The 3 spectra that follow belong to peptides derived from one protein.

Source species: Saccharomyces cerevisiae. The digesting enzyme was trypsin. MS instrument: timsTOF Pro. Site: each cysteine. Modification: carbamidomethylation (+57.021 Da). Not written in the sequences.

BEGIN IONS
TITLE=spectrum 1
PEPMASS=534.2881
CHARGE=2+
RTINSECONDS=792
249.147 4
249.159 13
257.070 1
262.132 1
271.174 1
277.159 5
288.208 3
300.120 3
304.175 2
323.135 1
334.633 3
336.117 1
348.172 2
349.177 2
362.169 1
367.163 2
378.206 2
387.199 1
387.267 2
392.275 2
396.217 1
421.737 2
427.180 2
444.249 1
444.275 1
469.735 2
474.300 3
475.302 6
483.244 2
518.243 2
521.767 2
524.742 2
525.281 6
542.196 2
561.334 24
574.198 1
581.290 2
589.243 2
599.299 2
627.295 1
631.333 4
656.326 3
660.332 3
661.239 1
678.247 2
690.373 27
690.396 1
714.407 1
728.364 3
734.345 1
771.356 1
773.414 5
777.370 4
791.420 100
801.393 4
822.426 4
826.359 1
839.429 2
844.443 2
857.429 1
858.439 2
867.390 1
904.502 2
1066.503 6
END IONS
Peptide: YITESSVLR (0.99)
Fragment assignments: 249.159 a(2), 271.174 y(2)-NH3, 277.159 b(2), 288.208 y(2), 378.206 b(3), 387.267 y(3), 396.217 y(7) 2+, 444.249 y(8)-NH3 2+, 474.300 y(4), 525.281 parent-H2O 2+, 561.334 y(5), 690.373 y(6), 773.414 y(7)-H2O, 791.420 y(7), 904.502 y(8)

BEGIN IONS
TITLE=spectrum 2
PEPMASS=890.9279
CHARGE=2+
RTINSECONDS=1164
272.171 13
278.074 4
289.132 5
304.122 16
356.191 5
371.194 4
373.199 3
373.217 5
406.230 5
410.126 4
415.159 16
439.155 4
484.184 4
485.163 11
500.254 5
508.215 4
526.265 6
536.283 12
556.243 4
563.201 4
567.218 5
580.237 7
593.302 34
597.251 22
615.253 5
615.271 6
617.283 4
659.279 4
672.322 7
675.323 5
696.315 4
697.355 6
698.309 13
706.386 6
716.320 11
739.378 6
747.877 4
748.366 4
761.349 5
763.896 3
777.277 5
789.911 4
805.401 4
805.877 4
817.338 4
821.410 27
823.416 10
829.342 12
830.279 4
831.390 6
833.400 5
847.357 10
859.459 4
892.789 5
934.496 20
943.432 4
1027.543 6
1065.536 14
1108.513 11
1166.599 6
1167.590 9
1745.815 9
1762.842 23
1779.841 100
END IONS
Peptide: GDNQSLTMIDLGYTPR (0.99)
Fragment assignments: 272.171 y(2), 356.191 y(3)-NH3, 373.217 y(3), 415.159 b(4), 484.184 b(5)-H2O, 485.163 b(5)-NH3, 536.283 y(4), 593.302 y(5), 615.271 b(6), 698.309 b(7)-H2O, 706.386 y(6), 716.320 b(7), 739.378 y(13)-NH3 2+, 747.877 y(13) 2+, 821.410 y(7), 829.342 b(8)-H2O, 847.357 b(8), 934.496 y(8), 1065.536 y(9), 1166.599 y(10)

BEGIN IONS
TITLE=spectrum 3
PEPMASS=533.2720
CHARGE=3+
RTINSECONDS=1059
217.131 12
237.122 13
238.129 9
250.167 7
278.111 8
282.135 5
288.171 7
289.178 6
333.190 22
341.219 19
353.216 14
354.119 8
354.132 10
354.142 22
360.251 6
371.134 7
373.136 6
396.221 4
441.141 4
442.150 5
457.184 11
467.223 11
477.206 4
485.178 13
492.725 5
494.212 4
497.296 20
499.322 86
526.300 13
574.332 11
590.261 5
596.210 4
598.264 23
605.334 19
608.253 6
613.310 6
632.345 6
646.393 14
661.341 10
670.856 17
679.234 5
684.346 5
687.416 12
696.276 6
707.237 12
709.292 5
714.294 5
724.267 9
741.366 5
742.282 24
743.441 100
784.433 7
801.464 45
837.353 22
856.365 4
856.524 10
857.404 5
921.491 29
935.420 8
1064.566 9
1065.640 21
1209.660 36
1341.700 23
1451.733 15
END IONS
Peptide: EQMSEHIPFPIAAK (0.99)
Fragment assignments: 250.167 y(5) 2+, 353.216 int. PIAA, 354.142 int. SEH, 371.134 b(3)-H2O, 467.223 int. SEHI, 485.178 int. MSEH, 497.296 y(9) 2+, 499.322 y(5), 526.300 int. PFPIA, 590.261 b(10)-NH3 2+, 605.334 y(11) 2+, 646.393 y(6), 670.856 y(12) 2+, 724.267 b(6)-H2O, 742.282 b(6), 743.441 y(7), 837.353 b(7)-H2O, 856.524 y(8), 1209.660 y(11), 1451.733 y(13)-NH3

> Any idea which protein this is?
Lethal(2) giant larvae protein homolog SRO7 (SRO7, Q12038).

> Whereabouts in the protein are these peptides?
GDNQSLTMIDLGYTPR (360-375), EQMSEHIPFPIAAK (846-859), YITESSVLR (860-868).

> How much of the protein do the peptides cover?
covered=39; length=1033 residues; coverage=4%